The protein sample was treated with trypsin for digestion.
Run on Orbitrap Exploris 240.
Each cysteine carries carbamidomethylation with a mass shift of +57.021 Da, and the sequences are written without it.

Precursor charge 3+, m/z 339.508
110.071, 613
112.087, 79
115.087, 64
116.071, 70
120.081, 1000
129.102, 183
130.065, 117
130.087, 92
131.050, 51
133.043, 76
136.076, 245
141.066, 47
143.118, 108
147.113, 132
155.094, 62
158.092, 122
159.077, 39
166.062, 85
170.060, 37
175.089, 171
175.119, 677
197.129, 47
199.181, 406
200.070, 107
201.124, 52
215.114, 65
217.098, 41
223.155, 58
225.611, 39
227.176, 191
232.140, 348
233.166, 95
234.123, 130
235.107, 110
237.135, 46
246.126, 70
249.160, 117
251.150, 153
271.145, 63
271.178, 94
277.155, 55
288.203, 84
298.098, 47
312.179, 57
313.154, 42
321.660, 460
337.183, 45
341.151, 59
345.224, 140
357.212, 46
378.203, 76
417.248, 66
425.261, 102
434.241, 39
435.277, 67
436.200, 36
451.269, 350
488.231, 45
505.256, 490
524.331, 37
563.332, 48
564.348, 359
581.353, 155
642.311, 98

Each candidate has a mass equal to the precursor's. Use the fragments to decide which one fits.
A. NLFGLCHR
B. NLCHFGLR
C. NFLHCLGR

C - NFLHCLGR.

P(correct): 99%
Explained peaks:
110.071: immonium H
112.087: immonium R-17
120.081: immonium F
133.043: immonium C(cam)
158.092: y1-17
175.119: y1
215.114: y2-17
223.155: int(LH-28)
232.140: y2
234.123: a2
251.150: int(LH)
298.098: int(HC)
321.660: y5(2+)
345.224: y3
378.203: y6(2+)
488.231: y4-17
505.256: y4
642.311: y5